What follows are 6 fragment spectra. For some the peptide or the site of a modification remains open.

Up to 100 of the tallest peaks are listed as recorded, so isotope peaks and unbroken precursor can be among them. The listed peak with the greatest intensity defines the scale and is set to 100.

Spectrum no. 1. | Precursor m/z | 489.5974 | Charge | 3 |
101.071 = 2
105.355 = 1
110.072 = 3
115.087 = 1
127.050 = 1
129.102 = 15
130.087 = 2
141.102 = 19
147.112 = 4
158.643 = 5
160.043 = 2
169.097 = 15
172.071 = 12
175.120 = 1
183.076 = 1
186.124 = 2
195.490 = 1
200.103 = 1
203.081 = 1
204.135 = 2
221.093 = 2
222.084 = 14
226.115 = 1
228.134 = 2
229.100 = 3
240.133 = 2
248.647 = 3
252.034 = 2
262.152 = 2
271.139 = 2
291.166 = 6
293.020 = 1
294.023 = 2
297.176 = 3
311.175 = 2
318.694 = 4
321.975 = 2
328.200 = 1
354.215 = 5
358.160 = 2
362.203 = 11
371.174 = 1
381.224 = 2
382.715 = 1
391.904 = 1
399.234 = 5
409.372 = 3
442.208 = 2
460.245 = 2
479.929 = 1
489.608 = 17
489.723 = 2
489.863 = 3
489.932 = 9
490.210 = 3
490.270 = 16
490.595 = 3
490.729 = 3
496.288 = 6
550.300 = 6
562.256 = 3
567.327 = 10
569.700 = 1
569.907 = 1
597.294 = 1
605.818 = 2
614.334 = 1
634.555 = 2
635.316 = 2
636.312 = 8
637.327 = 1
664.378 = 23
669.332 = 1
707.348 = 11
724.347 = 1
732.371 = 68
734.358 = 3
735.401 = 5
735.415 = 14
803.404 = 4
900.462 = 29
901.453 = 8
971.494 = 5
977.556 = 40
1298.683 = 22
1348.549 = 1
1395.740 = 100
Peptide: not identified

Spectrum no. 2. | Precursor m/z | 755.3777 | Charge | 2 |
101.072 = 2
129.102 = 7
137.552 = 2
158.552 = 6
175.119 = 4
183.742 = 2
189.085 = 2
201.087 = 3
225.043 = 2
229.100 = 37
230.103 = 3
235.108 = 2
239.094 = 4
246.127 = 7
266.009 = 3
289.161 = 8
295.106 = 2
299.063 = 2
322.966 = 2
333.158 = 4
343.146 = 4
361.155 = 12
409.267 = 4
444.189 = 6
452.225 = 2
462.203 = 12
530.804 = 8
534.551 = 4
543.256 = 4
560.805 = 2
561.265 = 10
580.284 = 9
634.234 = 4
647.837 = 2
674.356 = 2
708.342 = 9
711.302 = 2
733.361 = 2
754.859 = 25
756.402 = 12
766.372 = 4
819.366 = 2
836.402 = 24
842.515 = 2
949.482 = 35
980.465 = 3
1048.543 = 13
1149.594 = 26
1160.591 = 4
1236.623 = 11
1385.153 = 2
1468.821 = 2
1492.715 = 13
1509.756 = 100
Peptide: not identified

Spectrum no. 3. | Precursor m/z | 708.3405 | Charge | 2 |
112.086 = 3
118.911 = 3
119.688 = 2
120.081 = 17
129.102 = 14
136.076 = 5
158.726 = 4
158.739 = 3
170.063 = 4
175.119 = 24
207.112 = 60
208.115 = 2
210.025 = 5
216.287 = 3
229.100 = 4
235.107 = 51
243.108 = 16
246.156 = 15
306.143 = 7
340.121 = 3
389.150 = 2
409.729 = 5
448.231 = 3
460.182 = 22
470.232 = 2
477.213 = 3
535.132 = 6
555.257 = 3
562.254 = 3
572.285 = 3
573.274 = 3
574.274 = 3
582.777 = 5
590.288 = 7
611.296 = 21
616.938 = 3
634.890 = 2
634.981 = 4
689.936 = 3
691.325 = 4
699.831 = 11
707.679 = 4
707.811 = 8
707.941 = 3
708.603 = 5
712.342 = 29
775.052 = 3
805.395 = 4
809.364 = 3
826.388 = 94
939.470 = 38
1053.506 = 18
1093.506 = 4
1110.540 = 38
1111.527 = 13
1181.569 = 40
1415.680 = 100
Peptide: no peptide assigned

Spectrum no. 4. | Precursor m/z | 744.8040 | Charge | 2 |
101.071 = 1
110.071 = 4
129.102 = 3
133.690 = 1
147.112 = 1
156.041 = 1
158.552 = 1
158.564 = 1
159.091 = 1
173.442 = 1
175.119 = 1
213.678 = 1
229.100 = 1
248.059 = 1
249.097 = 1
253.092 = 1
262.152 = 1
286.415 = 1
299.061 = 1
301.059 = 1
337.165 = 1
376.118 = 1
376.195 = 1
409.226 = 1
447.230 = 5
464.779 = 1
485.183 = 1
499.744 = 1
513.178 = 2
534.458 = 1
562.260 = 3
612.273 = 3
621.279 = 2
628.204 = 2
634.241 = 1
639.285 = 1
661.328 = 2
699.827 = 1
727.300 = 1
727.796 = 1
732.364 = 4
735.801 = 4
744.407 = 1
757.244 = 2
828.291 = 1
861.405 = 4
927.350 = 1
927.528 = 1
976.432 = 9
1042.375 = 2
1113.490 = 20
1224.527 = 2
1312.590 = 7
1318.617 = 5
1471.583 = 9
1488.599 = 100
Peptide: unassigned

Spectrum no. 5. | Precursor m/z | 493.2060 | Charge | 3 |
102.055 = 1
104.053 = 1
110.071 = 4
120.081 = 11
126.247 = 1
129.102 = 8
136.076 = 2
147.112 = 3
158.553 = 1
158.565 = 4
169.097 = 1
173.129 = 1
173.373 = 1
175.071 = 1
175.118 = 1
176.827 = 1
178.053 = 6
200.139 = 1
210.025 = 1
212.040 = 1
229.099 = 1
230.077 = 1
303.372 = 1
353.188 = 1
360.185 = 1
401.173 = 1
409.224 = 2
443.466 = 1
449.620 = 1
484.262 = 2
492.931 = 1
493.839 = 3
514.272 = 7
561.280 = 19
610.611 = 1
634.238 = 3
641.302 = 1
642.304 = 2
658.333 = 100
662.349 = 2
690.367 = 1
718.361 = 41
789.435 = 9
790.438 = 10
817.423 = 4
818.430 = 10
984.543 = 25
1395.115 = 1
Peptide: unidentified

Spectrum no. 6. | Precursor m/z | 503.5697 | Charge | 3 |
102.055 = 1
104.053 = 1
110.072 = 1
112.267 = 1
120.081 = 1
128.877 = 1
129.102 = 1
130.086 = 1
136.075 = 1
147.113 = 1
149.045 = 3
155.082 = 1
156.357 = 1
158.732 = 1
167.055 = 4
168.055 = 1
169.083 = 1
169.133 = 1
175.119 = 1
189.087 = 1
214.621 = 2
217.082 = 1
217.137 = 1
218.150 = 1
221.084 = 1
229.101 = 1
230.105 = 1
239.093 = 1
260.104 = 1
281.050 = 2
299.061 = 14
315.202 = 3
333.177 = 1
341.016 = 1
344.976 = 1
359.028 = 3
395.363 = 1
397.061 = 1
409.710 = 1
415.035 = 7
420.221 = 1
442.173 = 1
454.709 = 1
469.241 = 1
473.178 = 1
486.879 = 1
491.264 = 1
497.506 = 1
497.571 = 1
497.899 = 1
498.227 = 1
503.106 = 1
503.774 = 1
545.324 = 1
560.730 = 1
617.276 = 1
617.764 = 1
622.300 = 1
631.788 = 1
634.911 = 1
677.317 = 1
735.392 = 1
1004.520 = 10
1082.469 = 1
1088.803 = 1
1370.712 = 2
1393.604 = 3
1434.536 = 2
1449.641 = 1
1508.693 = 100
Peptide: no reliable match

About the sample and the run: Origin (species): Homo sapiens. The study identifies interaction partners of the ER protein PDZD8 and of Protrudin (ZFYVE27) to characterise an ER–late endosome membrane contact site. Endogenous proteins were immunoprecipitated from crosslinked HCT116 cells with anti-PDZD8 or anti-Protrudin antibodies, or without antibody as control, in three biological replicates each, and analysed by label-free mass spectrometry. DSP-crosslinked HCT116 lysates; antibody pull-down on protein G magnetic beads, on-column trypsin digestion, C18 StageTips; 50 cm PepMap column, 140 min gradient, Q Exactive Plus, data-dependent top-10 HCD; MaxQuant/Andromeda peak lists. The proteins underwent trypsin digestion. Mass spectrometer: Q Exactive Plus. The software merged each recognised isotope cluster into one peak at charge 1.